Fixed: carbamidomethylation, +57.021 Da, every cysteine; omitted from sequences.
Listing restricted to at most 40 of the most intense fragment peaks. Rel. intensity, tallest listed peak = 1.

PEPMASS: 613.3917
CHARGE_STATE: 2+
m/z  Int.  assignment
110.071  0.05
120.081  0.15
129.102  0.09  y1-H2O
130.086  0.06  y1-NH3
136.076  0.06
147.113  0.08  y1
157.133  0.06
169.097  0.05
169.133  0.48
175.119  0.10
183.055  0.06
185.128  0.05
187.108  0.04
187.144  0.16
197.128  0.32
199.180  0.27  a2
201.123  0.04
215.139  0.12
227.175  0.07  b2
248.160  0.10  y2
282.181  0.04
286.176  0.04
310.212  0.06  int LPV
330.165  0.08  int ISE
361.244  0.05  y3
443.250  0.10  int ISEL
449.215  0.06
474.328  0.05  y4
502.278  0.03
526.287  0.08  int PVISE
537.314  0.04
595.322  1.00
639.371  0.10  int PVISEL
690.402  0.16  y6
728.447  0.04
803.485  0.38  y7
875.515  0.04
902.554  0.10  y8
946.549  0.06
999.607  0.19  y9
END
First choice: LLPVISELITK
Match confidence: firm
Modified residues: none
Molecular formula: C58H104N12O16
Calculated monoisotopic mass: 1224.7693 Da
Mass error: -0.4 ppm
Bonds covered: 8 of 10
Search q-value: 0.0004
Measured neutral mass: 1224.769 Da

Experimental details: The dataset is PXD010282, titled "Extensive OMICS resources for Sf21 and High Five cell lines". Species listed for the study: Spodoptera frugiperda and Trichoplusia ni. Experimental condition: strain: Sf21; material: cells; extract: tryptic peptides, high pH reversed-phase prefractionated; method: MaxQuant Andromeda peak list, HCD FTMS. Digestion protease: trypsin. Note that fragments of known charge are reported as if singly charged.